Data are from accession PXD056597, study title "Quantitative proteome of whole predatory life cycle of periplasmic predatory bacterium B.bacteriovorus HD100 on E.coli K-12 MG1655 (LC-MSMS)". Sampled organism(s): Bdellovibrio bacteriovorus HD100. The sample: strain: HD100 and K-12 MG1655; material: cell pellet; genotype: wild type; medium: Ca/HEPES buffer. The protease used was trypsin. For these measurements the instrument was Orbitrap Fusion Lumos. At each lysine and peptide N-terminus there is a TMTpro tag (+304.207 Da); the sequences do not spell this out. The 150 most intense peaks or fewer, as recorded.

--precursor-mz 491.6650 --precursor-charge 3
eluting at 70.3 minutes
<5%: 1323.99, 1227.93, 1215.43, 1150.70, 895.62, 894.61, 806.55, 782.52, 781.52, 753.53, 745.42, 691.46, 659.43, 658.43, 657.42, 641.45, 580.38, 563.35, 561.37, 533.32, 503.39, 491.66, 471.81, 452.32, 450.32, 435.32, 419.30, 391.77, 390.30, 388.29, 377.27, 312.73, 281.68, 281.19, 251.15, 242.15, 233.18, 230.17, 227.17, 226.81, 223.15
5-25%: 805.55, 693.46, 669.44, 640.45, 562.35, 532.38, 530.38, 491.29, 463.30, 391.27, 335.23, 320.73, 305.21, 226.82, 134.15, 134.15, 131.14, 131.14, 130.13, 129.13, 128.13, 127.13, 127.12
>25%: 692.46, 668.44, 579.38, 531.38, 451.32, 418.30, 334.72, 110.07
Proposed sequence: LLHIIQK
Probability: 99%
Chemical formula: C57[13C]14H123N13[15N]4O15; Monoisotopic mass: 1471.9736 Da; Mass error: -0.3 ppm; Bond coverage: 6 of 6; From protein: Pmm protein (pmm, Q6MRQ8); Organism: Bdellovibrio bacteriovorus; Residues the ladder does not order: none
Fragment annotation:
- 531.38: b2
- 334.72: b3^2+
- 110.07: imm H
- 668.44: b3
- 579.38: y2
- 692.46: y3
- 418.30: b1
- 451.32: y1
- 129.13: reporter ion
- 130.13: reporter ion
- 131.14: reporter ion
- 562.35: y2-17
- 532.38: b2 13C
- 131.14: reporter ion
- 128.13: reporter ion
- 335.23: b3^2+ 13C
- 640.45: a3
- 305.21: tag ion
- 127.13: reporter ion
- 391.27: b4^2+
- 127.12: reporter ion
- 134.15: reporter ion
- 134.15: reporter ion
- 693.46: y3 13C
- 805.55: y4
- 669.44: b3 13C
- 390.30: a1
- 580.38: y2 13C
- 561.37: y2-18
- 781.52: b4
- 251.15: internal LH
- 419.30: b1 13C
- 503.39: a2
- 223.15: internal LH-28
- 391.77: b4^2+ 13C
- 452.32: y1 13C
- 563.35: y2-17 13C
- 281.68: y2-17^2+
- 641.45: a3 13C
- 471.81: y5^2+
- 894.61: b5
- 491.66: precursor^3+
- 806.55: y4 13C
- 227.17: internal II
- 242.15: internal IQ
- 782.52: b4 13C
- 753.53: a4